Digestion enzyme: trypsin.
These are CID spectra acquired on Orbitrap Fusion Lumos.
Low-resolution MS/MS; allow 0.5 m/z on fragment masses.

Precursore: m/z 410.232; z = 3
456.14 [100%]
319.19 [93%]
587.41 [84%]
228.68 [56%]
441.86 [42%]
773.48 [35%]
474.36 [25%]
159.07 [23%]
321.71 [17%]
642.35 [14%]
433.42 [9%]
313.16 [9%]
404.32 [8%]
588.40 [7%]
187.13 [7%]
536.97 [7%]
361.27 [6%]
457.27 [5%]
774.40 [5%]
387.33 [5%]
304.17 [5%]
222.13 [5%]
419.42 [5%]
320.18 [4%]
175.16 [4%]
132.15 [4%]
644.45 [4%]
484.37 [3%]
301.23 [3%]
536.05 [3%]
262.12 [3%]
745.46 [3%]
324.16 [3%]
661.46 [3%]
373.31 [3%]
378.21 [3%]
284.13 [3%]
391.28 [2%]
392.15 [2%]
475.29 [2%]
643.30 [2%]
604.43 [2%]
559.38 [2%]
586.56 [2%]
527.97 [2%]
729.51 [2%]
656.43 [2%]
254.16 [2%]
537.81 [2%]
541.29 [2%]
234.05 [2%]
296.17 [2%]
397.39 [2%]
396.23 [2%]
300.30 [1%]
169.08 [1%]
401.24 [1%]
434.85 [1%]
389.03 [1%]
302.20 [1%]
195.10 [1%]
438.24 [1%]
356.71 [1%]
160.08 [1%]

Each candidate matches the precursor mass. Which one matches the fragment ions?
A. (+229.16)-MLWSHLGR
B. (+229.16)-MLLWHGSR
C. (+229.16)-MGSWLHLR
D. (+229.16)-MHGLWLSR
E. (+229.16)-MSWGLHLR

(B)

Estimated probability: 0.99
Fragment annotation:
m/z 175.16: y(1)
m/z 262.12: y(2)
m/z 319.19: y(3)
m/z 228.68: y(4) 2+
m/z 642.35: y(5)
m/z 321.71: y(5) 2+
m/z 361.27: b(1)
m/z 474.36: b(2)
m/z 587.41: b(3)
m/z 773.48: b(4)
m/z 387.33: b(4) 2+
m/z 484.37: b(6) 2+
m/z 301.23: y(3)-H2O
m/z 559.38: a(3)
m/z 456.14: b(5) 2+ or y(4)
m/z 159.07: immonium W
m/z 588.40: b(3) M+1
m/z 643.30: y(5) M+1
m/z 774.40: b(4) M+1